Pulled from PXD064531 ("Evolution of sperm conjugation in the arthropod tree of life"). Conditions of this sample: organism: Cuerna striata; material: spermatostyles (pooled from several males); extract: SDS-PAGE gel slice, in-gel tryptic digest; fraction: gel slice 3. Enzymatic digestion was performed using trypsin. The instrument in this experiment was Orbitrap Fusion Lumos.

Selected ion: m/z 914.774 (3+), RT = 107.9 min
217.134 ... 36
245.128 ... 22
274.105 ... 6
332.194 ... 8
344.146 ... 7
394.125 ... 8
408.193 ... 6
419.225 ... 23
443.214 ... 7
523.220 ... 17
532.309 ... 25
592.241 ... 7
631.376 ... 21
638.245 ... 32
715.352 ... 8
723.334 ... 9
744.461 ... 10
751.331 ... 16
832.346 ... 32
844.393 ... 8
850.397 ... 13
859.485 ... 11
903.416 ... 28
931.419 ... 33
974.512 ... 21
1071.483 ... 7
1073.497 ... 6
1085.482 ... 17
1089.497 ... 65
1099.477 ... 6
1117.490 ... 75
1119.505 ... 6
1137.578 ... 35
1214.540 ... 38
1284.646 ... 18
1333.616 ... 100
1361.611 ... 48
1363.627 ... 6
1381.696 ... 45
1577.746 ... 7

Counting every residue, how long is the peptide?
Its length is 24 residues.

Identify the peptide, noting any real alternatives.
* SGEETGDRVWPFPFYDDIVLSNAK: secure, 99%

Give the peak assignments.
332.194: y3
419.225: y4
532.309: y5
631.376: y6
744.461: y7
859.485: y8
974.512: y9
1137.578: y10
1284.646: y11
1381.696: y12
274.105: b3
832.346: b8
931.419: b9
1117.490: b10
1214.540: b11
1361.611: b12
1099.477: b10-H2O
903.416: a9
1089.497: a10
1333.616: a12
217.134: int. PF-CO
245.128: int. PF
344.146: int. DDI
394.125: int. YDD
408.193: int. PFY
443.214: int. DDIV
523.220: int. PFYD
638.245: int. PFYDD
751.331: int. PFYDDI

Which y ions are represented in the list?
y3, y4, y5, y6, y7, y8, y9, y10, y11 and y12.